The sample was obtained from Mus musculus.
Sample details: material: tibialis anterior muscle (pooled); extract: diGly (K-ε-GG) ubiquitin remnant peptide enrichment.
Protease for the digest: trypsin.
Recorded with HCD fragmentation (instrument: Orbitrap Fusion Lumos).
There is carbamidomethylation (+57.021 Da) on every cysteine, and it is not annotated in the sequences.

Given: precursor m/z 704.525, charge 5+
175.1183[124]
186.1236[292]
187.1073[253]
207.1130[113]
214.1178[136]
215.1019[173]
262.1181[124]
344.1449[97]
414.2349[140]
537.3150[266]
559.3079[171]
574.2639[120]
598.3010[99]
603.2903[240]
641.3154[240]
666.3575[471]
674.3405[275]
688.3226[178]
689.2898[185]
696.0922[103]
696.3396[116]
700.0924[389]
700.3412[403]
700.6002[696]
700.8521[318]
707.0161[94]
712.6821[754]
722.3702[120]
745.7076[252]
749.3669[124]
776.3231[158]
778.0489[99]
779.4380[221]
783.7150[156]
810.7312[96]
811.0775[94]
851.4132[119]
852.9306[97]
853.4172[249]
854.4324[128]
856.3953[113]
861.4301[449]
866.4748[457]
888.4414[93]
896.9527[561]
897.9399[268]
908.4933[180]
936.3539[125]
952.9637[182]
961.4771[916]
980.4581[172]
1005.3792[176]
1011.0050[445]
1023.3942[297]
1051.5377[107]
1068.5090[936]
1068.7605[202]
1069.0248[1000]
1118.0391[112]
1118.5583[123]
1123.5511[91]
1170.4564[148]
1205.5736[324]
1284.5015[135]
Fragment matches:
175.1183  y1
537.3150  y4
666.3575  y5
779.4380  y6
866.4748  y7
1051.5377  y9
861.4301  y15²⁺
896.9527  y16²⁺
598.3010  y16³⁺
961.4771  y17²⁺
641.3154  y17³⁺
1011.0050  y18²⁺
674.3405  y18³⁺
1068.5090  y19²⁺
712.6821  y19³⁺
1118.0391  y20²⁺
745.7076  y20³⁺
783.7150  y21³⁺
414.2349  b4
574.2639  b5
689.2898  b6
776.3231  b7
936.3539  b8
1023.3942  b9
1170.4564  b10
1284.5015  b11
852.9306  y15-NH3²⁺
888.4414  y16-NH3²⁺
952.9637  y17-NH3²⁺
1005.3792  b9-H2O
186.1236  internal NV-CO
187.1073  internal DV-CO
214.1178  internal NV
215.1019  internal DV
262.1181  internal FN
344.1449  internal DVE
What it could be:
1) AKDVCDSCSFNVDVEAPRQDSSGQSLESFKR [high, 99%]
Modifications: only the fixed ones
Intensity explained: 61%
Bond coverage: 19 of 30
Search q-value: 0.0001
Measured neutral mass: 3517.589 Da
Order not shown by the fragments: A1-V4, P17-S22, G23-Q24, S28-K30